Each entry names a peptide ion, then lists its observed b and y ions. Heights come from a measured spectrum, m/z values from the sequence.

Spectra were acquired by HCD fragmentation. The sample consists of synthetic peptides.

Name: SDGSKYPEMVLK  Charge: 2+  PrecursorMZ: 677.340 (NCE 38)
147.113/100 = y1+
203.066/48 = b2+
260.088/29 = b3+
260.197/83 = y2+
347.120/14 = b4+
358.704/1 = y6++
359.265/23 = y3+
368.169/1 = b7++
432.690/4 = b8++
475.215/18 = b5+
490.306/25 = y4+
498.211/1 = b9++
504.283/2 = y8++
576.310/5 = y10++
604.287/3 = b11++
619.348/6 = y5+
638.278/68 = b6+
716.401/97 = y6+
735.331/3 = b7+
864.373/50 = b8+
879.464/46 = y7+
995.414/38 = b9+
1007.559/7 = y8+
1094.482/11 = b10+
1151.613/5 = y10+
1207.566/2 = b11+

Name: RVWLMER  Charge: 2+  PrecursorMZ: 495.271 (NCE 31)
175.119/100 = y1+
256.177/6 = b2+
304.162/4 = y2+
435.202/7 = y3+
442.256/9 = b3+
548.286/11 = y4+
555.340/33 = b4+
686.381/37 = b5+
734.365/42 = y5+
815.423/62 = b6+
833.434/49 = y6+

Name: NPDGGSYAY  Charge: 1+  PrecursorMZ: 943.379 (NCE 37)
182.081/46 = y1+
212.103/96 = b2+
253.118/35 = y2+
327.130/100 = b3+
384.151/11 = b4+
441.173/20 = b5+
528.205/21 = b6+
691.268/10 = b7+
829.336/25 = y8+

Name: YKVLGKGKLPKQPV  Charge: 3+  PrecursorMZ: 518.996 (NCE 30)
118.086/4 = y1+
215.139/100 = y2+
284.676/4 = y5++
292.166/30 = b2+
343.198/4 = y3+
391.234/16 = b3+
433.777/2 = y8++
437.779/4 = b8++
471.293/2 = y4+
494.321/14 = b9++
497.824/1 = y9++
504.318/6 = b4+
526.335/12 = y10++
561.340/1 = b5+
568.345/24 = y5+
582.877/20 = y11++
606.895/10 = b11++
632.411/75 = y12++
670.924/36 = b12++
681.429/6 = y6+
689.434/2 = b6+
696.458/19 = y13++
866.546/5 = y8+
874.551/2 = b8+
987.635/3 = b9+
1051.662/3 = y10+

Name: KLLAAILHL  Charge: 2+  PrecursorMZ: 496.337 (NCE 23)
132.102/2 = y1+
242.186/23 = b2+
269.161/39 = y2+
355.270/14 = b3+
375.747/1 = y7++
382.245/14 = y3+
426.307/9 = b4+
430.789/100 = b8++
432.289/1 = y8++
495.329/8 = y4+
497.345/7 = b5+
566.366/14 = y5+
610.429/8 = b6+
637.403/26 = y6+
723.513/25 = b7+
750.487/58 = y7+
860.572/2 = b8+
863.571/35 = y8+

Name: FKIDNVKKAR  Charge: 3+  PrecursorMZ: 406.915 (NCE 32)
175.119/75 = y1+
246.156/19 = y2+
276.171/14 = b2+
301.211/7 = y5++
358.232/33 = y6++
374.251/54 = y3+
415.746/65 = y7++
472.288/100 = y8++
487.295/7 = b8++
502.346/72 = y4+
536.335/54 = y9++
601.414/23 = y5+
715.457/28 = y6+
830.484/49 = y7+
943.568/12 = y8+